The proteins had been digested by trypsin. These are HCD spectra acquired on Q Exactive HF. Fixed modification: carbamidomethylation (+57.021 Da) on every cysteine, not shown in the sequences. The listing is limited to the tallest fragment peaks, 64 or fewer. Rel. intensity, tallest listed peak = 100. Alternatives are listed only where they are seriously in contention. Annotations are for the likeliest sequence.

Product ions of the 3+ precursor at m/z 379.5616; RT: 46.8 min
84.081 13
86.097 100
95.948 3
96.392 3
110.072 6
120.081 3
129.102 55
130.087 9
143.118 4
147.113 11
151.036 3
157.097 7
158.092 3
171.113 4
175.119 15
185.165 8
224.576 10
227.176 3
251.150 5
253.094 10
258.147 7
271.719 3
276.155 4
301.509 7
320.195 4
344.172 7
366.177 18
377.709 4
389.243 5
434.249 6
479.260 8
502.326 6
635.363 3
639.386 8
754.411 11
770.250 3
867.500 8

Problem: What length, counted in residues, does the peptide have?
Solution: A total of 10 residues.

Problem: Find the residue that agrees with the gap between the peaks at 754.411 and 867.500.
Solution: The peaks are 113.089 apart, matching leucine or isoleucine (L/I) with residue mass 113.084.

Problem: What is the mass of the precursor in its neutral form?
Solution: The value is 1135.663 Da, the product of (m/z − 1.00728) and 3.

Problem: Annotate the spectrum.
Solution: 147.113 y1 | 276.155 y2 | 389.243 y3 | 502.326 y4 | 639.386 y5 | 320.195 y5++ | 754.411 y6 | 377.709 y6++ | 867.500 y7 | 434.249 y7++ | 171.113 b2 | 635.363 b6 | 129.102 y1-H2O | 130.087 y1-NH3 | 258.147 y2-H2O | 143.118 a2 | 157.097 internal GV | 227.176 internal LL | 251.150 internal HL | 253.094 internal DH | 366.177 internal IDH | 479.260 internal IDHL | 84.081 imm K-NH3 | 86.097 imm L/I | 110.072 imm H

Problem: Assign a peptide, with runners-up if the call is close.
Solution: LGVIDHLLEK (prob. 0.99)

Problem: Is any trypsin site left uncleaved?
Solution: No site was missed.